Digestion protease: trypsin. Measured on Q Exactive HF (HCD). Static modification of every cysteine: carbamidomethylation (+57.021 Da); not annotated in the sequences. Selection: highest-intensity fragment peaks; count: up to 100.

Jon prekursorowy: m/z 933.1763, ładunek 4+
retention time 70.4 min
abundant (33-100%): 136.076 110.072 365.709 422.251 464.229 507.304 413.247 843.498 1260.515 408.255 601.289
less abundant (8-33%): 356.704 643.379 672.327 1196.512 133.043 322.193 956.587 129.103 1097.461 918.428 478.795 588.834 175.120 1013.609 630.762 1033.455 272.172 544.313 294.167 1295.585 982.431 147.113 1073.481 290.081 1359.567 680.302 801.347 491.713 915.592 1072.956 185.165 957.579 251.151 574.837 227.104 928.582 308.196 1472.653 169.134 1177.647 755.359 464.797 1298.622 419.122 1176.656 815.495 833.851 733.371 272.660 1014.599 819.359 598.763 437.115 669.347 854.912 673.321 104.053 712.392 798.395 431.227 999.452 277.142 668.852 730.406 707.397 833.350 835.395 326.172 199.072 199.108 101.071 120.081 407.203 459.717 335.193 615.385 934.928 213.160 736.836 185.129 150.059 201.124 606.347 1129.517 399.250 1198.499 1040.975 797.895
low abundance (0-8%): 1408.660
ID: HRHLVSLIGYCEENCEM(ox)ILVYDYM(ox)AHGTMR
Confidence: high
Mass error: +2.5 ppm
Explained intensity: 78%
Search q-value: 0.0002
Peak labels: 104.053 = Imm-M | 110.072 = Imm-H | 133.043 = Imm-C(cam) | 136.076 = Imm-Y | 175.120 = y1 | 185.165 = internal-LV-CO | 201.124 = internal-SL | 213.160 = internal-LV | 251.151 = internal-HL | 272.660 = b4^2 | 277.142 = b2-NH3 | 290.081 = internal-CE | 294.167 = b2 | 322.193 = b5^2 | 356.704 = b6-H2O^2 | 365.709 = b6^2 | 407.203 = y3 | 413.247 = b7-H2O^2 | 419.122 = internal-CEE | 422.251 = b7^2 | 431.227 = b3 | 437.115 = internal-CEM(ox) | 459.717 = y8-CH4SO^2 | 464.229 = y4 | 478.795 = b8^2 | 491.713 = y8^2 | 507.304 = b9^2 | 544.313 = b4 | 588.834 = b10^2 | 598.763 = y10-CH4SO^2 | 601.289 = y5 | 615.385 = a5 | 630.762 = y10^2 | 643.379 = b5 | 668.852 = b11^2 | 672.327 = y6 | 680.302 = y11^2 | 712.392 = b6-H2O | 730.406 = b6 | 733.371 = b12^2 | 736.836 = y12^2 | 755.359 = y7-CH4SO | 797.895 = b13^2 | 798.395 = b13^2+i | 801.347 = y7-H2O | 815.495 = a7 | 819.359 = y7 | 843.498 = b7 | 854.912 = b14^2 | 918.428 = y8-CH4SO | 928.582 = a8 | 934.928 = b15^2 | 956.587 = b8 | 982.431 = y8 | 999.452 = b16^2 | 1013.609 = b9 | 1033.455 = y9-CH4SO | 1072.956 = b17^2 | 1097.461 = y9 | 1129.517 = b18^2 | 1176.656 = b10 | 1196.512 = y10-CH4SO | 1260.515 = y10 | 1295.585 = y11-CH4SO | 1359.567 = y11 | 1408.660 = y12-CH4SO | 1472.653 = y12